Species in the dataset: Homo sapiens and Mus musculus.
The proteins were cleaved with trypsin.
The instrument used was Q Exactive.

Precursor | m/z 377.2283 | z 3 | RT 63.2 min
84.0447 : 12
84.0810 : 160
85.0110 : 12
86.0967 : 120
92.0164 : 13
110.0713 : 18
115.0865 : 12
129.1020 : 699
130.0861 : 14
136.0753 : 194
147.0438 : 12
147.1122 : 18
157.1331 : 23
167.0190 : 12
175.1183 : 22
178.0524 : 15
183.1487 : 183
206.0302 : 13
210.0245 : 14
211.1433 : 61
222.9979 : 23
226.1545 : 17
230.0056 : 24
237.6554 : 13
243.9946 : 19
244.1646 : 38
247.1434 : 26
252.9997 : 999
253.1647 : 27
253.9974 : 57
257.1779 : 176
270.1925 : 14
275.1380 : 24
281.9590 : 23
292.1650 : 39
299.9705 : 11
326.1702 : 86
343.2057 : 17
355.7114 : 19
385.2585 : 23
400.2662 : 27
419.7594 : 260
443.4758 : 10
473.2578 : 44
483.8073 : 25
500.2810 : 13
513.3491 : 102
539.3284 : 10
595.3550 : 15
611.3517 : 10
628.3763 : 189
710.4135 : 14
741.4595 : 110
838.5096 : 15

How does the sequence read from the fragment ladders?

The precursor at m/z 377.2283, charge 3+, has a neutral mass of 1128.663 Da.

y ladder (C-terminus first), start = water + proton (19.018):
y1 147.1122: +128.0944 = K
y2 244.1646: +97.0524 = P
y3 400.2662: +156.1016 = R
y4 513.3491: +113.0829 = L/I
y5 628.3763: +115.0272 = D
y6 741.4595: +113.0832 = L/I
y7 838.5096: +97.0501 = P
Whole peptide (MH+) minus the last y ion: 291.16 = a gap that fits K + Y (order open)

These singly charged ions give only part of the sequence: <291.16>PLDLRPK. Read L as L or I.

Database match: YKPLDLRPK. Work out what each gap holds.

291.16 Da is YK, whose residues add up to 291.158.
The whole peptide comes to 1128.666 Da, against 1128.663 measured.

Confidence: 99%
What each peak is: 129.1020 (y1-H2O); 419.7594 (y7^2+); 136.0753 (immonium Y); 628.3763 (y5); 257.1779 (y4^2+); 84.0810 (immonium K-NH3); 86.0967 (immonium L/I); 741.4595 (y6); 513.3491 (y4); 326.1702 (internal PLD); 292.1650 (b2); 244.1646 (y2); 400.2662 (y3); 483.8073 (y8^2+); 275.1380 (b2-NH3); 147.1122 (y1); 226.1545 (y2-H2O); 838.5096 (y7); 595.3550 (internal PLDLR); 130.0861 (y1-NH3); 611.3517 (y5-NH3)